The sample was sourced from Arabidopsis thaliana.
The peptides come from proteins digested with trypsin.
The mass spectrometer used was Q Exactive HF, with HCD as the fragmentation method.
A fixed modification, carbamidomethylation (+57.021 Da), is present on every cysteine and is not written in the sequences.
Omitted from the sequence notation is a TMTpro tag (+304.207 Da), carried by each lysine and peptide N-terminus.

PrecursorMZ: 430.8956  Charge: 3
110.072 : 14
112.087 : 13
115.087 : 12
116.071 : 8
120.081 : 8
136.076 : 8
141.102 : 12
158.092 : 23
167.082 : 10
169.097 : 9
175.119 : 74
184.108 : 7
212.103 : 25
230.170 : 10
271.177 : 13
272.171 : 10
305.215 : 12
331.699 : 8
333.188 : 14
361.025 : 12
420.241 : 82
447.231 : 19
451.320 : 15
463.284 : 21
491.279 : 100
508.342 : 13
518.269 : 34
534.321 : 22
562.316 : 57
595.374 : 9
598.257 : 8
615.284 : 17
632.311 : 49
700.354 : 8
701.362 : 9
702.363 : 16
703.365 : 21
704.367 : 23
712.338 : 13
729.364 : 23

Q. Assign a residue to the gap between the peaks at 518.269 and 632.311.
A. Observed 114.042, residue mass 114.043, matched to asparagine (N).

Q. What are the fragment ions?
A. [(175.119, "y1"), (333.188, "y3"), (447.231, "y4"), (518.269, "y5"), (632.311, "y6"), (729.364, "y7"), (420.241, "b1"), (491.279, "b2"), (562.316, "b3"), (158.092, "y1-17"), (615.284, "y6-17"), (712.338, "y7-17"), (463.284, "a2"), (534.321, "a3"), (141.102, "int(AP-28)"), (169.097, "int(AP)"), (184.108, "int(PN-28)"), (212.103, "int(PN)"), (112.087, "imm. R-17"), (305.215, "intact tag")]

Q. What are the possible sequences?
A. DAAPNANSAR, 0.99

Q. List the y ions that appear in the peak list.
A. y1, y3, y4, y5, y6 and y7.

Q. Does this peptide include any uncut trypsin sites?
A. None present.